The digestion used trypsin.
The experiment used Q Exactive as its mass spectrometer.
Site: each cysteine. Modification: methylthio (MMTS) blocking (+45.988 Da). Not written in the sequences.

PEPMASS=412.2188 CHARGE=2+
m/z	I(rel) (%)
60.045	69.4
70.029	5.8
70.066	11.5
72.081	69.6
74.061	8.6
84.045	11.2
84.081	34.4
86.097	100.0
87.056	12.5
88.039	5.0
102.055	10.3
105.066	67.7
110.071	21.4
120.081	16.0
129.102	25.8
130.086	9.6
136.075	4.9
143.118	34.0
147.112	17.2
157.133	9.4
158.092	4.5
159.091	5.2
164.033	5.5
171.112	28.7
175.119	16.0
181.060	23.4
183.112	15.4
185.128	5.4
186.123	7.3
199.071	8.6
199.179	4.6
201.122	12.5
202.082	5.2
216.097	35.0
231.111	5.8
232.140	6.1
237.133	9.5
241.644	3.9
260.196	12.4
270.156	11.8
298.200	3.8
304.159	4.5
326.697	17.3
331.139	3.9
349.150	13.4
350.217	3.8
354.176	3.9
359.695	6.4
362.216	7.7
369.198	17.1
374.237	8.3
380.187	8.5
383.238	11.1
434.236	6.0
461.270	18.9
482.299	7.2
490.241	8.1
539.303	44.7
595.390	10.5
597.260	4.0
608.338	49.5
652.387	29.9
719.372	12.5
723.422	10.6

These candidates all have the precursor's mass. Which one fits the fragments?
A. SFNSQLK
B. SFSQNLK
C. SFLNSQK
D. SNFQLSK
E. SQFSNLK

SQFSNLK, option E. b and y ions matched in the spectrum: 3 for A, 3 for B, 1 for C, 3 for D and 6 for E.

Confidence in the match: 0.99
Peak assignments:
| m/z | ion |
|---|---|
| 147.112 | y1 |
| 260.196 | y2 |
| 374.237 | y3 |
| 461.270 | y4 |
| 608.338 | y5 |
| 216.097 | b2 |
| 129.102 | y1-H2O |
| 130.086 | y1-NH3 |
| 719.372 | y6-NH3 |
| 359.695 | y6-H2O 2+ |
| 199.071 | b2-NH3 |
| 60.045 | a1 |
| 331.139 | int FSN-H2O |
| 349.150 | int FSN |
| 84.045 | Imm-Q-NH3 |
| 84.081 | Imm-K-NH3 |
| 86.097 | Imm-L/I |
| 87.056 | Imm-N |
| 120.081 | Imm-F |
Probably mixed in: VALGIHGR, charge 2, m/z 411.75; its peaks: b2 171.112, y1 175.119, y2 232.140, y3 369.198, y5 539.303, y6 652.387, y7 723.422